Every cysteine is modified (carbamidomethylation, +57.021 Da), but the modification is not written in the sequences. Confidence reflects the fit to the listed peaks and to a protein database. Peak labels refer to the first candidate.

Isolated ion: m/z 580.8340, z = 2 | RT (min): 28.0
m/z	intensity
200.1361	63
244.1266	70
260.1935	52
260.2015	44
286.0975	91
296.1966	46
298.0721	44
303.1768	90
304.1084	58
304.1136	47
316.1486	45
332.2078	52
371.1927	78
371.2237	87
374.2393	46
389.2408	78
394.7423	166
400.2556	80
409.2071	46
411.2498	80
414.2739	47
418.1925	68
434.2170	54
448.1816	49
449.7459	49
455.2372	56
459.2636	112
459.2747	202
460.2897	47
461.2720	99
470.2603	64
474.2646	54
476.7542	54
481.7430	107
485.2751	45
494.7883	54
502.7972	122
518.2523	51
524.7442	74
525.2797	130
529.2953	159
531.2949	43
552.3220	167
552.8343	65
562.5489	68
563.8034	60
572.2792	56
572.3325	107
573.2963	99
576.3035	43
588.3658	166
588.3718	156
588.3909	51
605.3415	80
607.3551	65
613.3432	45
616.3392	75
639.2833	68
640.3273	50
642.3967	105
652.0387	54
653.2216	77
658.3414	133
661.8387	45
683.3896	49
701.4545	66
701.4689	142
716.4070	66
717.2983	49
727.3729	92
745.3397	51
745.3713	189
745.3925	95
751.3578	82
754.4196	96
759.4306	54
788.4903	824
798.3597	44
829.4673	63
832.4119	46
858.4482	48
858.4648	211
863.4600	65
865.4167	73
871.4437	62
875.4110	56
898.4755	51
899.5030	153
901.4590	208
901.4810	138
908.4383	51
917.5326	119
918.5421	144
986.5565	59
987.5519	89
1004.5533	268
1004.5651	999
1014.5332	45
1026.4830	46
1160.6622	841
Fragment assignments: {"1004.5651": "y9", "788.4903": "y7", "901.4590": "b9", "552.3220": "y10^2+", "394.7423": "y7^2+", "588.3718": "y5", "899.5030": "y8-18", "917.5326": "y8", "459.2636": "y8^2+", "573.2963": "b6", "754.4196": "b8-18", "987.5519": "y9-17", "371.2237": "y3-18", "400.2556": "internal SLKA", "389.2408": "y3", "244.1266": "b3", "701.4545": "y6", "986.5565": "y9-18", "260.1935": "y2", "304.1136": "internal SES", "316.1486": "internal VSE", "1014.5332": "b10"}
Sequence: GVSESLKAEIK 0.99
Modifications: none
Chemical formula: C50H89N13O18
Matched intensity: 36%
Neutral mass: 1159.653 Da

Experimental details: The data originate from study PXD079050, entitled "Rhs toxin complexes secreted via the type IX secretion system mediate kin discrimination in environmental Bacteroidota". Origin (species): Chryseobacterium nematophagum. Conditions of this sample: material: culture supernatant (secreted proteins); genotype: wild type; time: overnight culture; extract: TCA precipitation. The peptides come from proteins digested with trypsin. Data were collected on timsTOF HT.